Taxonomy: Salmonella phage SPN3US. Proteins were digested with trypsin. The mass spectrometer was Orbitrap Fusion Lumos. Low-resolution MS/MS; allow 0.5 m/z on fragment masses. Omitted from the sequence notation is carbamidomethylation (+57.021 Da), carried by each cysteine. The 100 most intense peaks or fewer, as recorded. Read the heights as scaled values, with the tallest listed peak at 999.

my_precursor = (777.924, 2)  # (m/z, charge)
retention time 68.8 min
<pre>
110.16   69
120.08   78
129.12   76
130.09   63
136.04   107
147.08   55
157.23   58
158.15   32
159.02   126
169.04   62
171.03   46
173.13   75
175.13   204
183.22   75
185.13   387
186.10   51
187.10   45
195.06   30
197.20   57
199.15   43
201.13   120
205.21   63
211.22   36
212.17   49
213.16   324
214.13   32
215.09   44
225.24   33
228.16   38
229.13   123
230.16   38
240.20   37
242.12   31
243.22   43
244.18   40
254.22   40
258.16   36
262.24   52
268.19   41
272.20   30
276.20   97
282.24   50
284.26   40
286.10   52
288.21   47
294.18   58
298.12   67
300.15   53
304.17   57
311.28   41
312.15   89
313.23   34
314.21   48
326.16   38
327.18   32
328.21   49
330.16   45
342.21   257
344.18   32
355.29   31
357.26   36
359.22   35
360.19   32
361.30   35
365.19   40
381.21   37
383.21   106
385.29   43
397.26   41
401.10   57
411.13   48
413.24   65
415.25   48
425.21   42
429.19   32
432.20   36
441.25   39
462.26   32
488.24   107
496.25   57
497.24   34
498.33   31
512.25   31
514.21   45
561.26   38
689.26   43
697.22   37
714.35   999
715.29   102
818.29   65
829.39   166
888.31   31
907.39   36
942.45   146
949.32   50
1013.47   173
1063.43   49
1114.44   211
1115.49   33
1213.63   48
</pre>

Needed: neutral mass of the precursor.
Neutral mass: 1553.833 Da; formula: (m/z − 1.00728) × 2.

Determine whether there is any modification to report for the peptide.
Negative.

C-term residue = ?
R (arginine).

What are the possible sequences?
LVEVTAIDPEAIER, probability 0.99

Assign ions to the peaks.
y1: 175.13
y2: 304.17
y4: 488.24
y6: 714.35
y7: 829.39
y8: 942.45
y9: 1013.47
y10: 1114.44
y11: 1213.63
b2: 213.16
b3: 342.21
b4: 441.25
y2-H2O: 286.10
b2-H2O: 195.06
a2: 185.13
a3: 314.21
a4: 413.24
a5: 514.21
y6+i: 715.29
y10+i: 1115.49